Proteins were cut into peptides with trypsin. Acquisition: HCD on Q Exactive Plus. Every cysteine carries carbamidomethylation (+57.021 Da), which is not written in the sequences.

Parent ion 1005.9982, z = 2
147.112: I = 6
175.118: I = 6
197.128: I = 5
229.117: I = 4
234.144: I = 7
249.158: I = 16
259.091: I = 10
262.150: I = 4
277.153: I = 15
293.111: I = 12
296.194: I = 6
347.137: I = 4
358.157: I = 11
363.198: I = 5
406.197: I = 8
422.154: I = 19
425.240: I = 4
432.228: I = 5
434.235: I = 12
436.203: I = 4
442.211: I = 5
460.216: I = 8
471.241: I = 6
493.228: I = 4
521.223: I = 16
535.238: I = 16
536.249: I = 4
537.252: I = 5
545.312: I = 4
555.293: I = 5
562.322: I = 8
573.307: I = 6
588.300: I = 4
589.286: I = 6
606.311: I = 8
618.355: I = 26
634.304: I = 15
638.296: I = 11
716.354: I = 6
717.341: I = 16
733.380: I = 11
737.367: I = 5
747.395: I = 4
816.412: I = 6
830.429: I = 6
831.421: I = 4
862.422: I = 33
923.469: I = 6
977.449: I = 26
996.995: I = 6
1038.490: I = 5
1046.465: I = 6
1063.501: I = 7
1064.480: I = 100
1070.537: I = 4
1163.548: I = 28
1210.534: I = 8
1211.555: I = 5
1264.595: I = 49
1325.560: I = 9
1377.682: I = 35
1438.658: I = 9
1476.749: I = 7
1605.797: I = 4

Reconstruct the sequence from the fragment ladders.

Given a precursor m/z of 1005.9982 and a charge of 2+, the neutral mass equals 2009.982 Da.

Starting from water plus a proton (19.018), the y series reads from the C-terminus:
y1 175.118: +156.100 = R
y2 262.150: +87.032 = S
y3 363.198: +101.048 = T
y4 434.235: +71.037 = A
y6 618.355: +184.120 = a gap, perhaps A + L/I
y7 733.380: +115.025 = D
y8 862.422: +129.042 = E
y9 977.449: +115.027 = possibly D
y10 1064.480: +87.031 = S
y11 1163.548: +99.068 = V
y12 1264.595: +101.047 = T
y13 1377.682: +113.087 = L/I
y14 1476.749: +99.067 = V
y15 1605.797: +129.048 = E
Taking the last y ion from MH+ leaves 405.19 = an unread stretch

The b ions, taken from the N-terminus, build up from a proton (1.007):
b2 277.153: +276.146 = a gap, perhaps L/I + Y
b3 406.197: +129.044 = E
b4 535.238: +129.041 = E
b5 634.304: +99.066 = V
b6 747.395: +113.091 = L/I

Result: <gap 276.146>EEVLTVS<gap 115.027>ED<gap 184.120>ATSR, incomplete where a mass is shown. L = Leu or Ile.

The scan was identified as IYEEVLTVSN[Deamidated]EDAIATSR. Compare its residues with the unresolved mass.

IY weighs 276.147, for the gap of 276.146.
N[Deamidated] weighs 115.027, for the gap of 115.027.
AI weighs 184.121, for the gap of 184.120.
The peptide's calculated mass is 2009.979 Da.

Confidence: very strong
Ions assigned:
mz,ion
1064.480,y10
1264.595,y12
1377.682,y13
862.422,y8
1163.548,y11
618.355,y6
977.449,y9
422.154,internal YEE
535.238,b4
521.223,internal YEEV
249.158,a2
277.153,b2
634.304,b5
293.111,internal YE
434.235,y4
733.380,y7
358.157,internal EEV
259.091,internal EE
606.311,a5
406.197,b3
1476.749,y14
830.429,b7-18
716.354,y7-17
471.241,internal EEVL
1046.465,y10-18
996.995,p-18^2+
175.118,y1
363.198,y3
229.117,internal EV
262.150,y2
1605.797,y15
747.395,b6